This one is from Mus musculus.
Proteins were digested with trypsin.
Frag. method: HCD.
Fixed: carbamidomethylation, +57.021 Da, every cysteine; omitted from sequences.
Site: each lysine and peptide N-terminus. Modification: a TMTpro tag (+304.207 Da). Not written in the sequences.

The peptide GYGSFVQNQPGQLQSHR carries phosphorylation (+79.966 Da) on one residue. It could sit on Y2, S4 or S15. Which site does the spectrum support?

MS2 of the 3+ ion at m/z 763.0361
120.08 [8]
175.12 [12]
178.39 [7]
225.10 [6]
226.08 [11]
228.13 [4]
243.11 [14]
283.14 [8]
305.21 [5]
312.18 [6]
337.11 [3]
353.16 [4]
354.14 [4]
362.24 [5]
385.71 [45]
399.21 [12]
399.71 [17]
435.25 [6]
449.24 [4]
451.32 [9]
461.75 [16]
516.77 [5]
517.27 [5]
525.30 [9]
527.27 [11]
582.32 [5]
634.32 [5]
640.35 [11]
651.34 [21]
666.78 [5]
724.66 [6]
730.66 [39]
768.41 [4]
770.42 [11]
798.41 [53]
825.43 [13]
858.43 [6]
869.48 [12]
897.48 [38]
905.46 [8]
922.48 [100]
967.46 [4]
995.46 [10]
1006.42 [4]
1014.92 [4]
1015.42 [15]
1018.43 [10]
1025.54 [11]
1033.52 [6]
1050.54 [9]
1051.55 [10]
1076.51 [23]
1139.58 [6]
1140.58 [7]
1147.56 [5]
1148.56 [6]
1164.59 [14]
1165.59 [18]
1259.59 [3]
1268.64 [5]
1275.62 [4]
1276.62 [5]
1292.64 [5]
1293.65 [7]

Ion(s) b2 at 525.30 and b3 at 582.32: match for S4, no match for Y2. The signal assigned to y8^2+ at 461.75, y8 at 922.48 and y10 at 1164.59 is compatible with S4 and not with S15. The modification is located at S4, i.e. GYGS[+79.9663]FVQNQPGQLQSHR.

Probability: 99%
Fragment matches: 175.12 y1 | 312.18 y2 | 399.21 y3 | 527.27 y4 | 640.35 y5 | 768.41 y6 | 825.43 y7 | 922.48 y8 | 461.75 y8^2+ | 1050.54 y9 | 1164.59 y10 | 1292.64 y11 | 362.24 b1 | 525.30 b2 | 582.32 b3 | 995.46 b6 | 905.46 y8-NH3 | 1033.52 y9-NH3 | 516.77 y9-H2O^2+ | 1147.56 y10-NH3 | 1275.62 y11-NH3 | 651.34 b4-H3PO4 | 798.41 b5-H3PO4 | 897.48 b6-H3PO4 | 1025.54 b7-H3PO4 | 1139.58 b8-H3PO4 | 967.46 a6 | 225.10 internal SH | 228.13 internal VQ | 243.11 internal QN | 283.14 internal QPG | 353.16 internal QSH | 120.08 F immonium | 305.21 whole tag | 517.27 y9-H2O^2+ isotope | 1051.55 y9 isotope | 1140.58 b8-H3PO4 isotope | 1148.56 y10-NH3 isotope | 1165.59 y10 isotope | 1276.62 y11-NH3 isotope | 1293.65 y11 isotope